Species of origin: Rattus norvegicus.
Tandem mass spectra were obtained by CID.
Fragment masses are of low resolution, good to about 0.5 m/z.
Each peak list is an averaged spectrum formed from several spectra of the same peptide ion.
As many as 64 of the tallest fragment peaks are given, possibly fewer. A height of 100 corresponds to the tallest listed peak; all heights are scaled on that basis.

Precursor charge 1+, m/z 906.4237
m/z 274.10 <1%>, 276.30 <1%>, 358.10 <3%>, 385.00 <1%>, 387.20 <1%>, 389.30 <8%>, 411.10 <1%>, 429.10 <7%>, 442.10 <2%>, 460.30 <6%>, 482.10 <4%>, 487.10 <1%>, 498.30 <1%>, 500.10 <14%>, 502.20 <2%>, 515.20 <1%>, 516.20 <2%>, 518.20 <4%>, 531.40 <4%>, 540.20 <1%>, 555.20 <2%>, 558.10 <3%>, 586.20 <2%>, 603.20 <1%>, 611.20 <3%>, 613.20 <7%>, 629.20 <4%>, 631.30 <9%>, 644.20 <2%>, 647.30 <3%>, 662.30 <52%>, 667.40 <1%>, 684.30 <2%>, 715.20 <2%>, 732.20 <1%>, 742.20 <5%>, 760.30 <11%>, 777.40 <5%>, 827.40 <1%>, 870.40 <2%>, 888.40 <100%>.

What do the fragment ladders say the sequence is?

The neutral mass is 905.416 Da for the 1+ precursor at m/z 906.4237.

y-ion series, C-terminus onward, starting at 19.018 (water plus a proton):
y? 389.30: +370.28 = a gap, not read here
y? 460.30: +71.00 = A
y? 662.30: +202.00 = a gap that may be A + M, or C + V, or D + S, or T + T (this step gives no order)
y? 777.40: +115.10 = D
Step from the final y ion to the whole peptide (MH+): 129.02 = E

Beginning at a proton (1.007), read the b ions from the N-terminus:
b? 518.20: +517.19 = a gap, not read here
b? 631.30: +113.10 = L/I
b? 760.30: +129.00 = E
Final b -> MH+ less water: 128.11 = K/Q

That gives ED(202.00 Da)ALE(K/Q); these steps do not settle the rest. Mass does not tell L from I, so L stands for either.

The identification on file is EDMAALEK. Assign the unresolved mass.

MA accounts for the 202.00 gap (calc. 202.078).
Its calculated mass is 905.416 Da, and the precursor gives 905.416.

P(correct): 99%
Ions assigned:
389.30  y3
460.30  y4
500.10  b5-H2O
518.20  b5
631.30  b6
662.30  y6
760.30  b7
777.40  y7
888.40  parent-H2O